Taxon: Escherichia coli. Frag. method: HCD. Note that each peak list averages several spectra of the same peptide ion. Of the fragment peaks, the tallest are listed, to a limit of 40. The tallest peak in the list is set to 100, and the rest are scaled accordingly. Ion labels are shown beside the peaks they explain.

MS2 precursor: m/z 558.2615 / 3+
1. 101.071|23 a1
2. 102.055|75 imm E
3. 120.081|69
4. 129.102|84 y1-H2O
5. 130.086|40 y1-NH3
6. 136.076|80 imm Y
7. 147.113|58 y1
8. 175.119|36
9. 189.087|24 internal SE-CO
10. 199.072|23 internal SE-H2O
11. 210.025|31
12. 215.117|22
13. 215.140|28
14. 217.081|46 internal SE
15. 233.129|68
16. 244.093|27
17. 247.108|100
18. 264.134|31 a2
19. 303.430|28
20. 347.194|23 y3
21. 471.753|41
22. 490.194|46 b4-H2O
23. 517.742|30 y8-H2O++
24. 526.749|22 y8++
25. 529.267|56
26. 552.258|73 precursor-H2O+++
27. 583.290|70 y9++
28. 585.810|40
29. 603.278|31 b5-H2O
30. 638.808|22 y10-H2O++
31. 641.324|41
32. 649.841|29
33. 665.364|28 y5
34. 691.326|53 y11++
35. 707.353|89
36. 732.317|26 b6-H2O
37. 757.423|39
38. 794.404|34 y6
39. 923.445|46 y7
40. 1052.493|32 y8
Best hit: QYSELEEEW[+3.9949]KAEK
Confidence: near certain, 99%
Modifications: oxidation to kynurenine on W9 | Elemental formula: C73H109N17O28 | Protein: Chaperone protein ClpB (clpB, P63284)